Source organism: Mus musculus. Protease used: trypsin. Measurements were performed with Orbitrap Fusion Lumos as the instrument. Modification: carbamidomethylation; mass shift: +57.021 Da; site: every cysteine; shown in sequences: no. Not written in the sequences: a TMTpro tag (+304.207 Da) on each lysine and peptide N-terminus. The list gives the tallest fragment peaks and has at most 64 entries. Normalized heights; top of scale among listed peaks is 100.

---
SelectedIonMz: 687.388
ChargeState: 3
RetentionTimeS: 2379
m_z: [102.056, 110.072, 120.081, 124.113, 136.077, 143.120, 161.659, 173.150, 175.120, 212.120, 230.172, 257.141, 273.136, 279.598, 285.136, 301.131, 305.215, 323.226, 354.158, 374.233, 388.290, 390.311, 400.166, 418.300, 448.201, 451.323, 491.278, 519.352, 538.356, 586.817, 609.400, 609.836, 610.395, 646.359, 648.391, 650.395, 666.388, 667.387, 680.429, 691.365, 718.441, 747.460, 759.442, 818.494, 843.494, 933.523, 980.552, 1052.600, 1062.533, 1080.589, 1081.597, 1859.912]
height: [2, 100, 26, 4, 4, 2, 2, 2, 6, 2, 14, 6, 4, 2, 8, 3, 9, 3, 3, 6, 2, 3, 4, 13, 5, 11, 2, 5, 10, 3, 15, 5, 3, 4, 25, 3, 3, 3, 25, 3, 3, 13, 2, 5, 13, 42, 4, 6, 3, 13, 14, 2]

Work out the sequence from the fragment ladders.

Taking the precursor at m/z 687.388 with its charge of 3+, we get a neutral mass of 2059.142 Da.

y ladder (C-terminus first), start = water + proton (19.018):
y1 451.323: +432.305 = K(+304.21)
y2 538.356: +87.033 = S
y3 609.400: +71.044 = A
y4 680.429: +71.029 = A
y5 843.494: +163.065 = Y
y6 980.552: +137.058 = H
From the last y ion to the intact peptide (MH+): 1079.60 = a gap (residues unknown)

b series | from N-terminus | start H+ (1.007):
b1 418.300: +417.293 = L/I with the terminal +304.21
b2 519.352: +101.052 = T
b3 648.391: +129.039 = E
b4 747.460: +99.069 = V
b5 818.494: +71.034 = A
b6 933.523: +115.029 = D
b7 1080.589: +147.066 = F

Matched peptide: LTEVADFHYAASK. Calculated mass: 2059.124 Da. Telling L from I takes more than these masses.

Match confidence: 0.90
Assigned peaks: 110.072 (H immonium); 933.523 (b6); 120.081 (F immonium); 680.429 (y4); 648.391 (b3); 609.400 (y3); 1081.597 (b7 isotope); 418.300 (b1); 843.494 (y5); 747.460 (b4); 1080.589 (b7); 451.323 (y1); 538.356 (y2); 305.215 (tag ion); 285.136 (internal-FH); 1052.600 (a7); 257.141 (internal-FH-CO); 818.494 (b5); 448.201 (internal-FHY); 519.352 (b2); 273.136 (internal-HY-CO); 136.077 (Y immonium); 980.552 (y6); 400.166 (internal-DFH); 301.131 (internal-HY); 390.311 (a1); 102.056 (E immonium)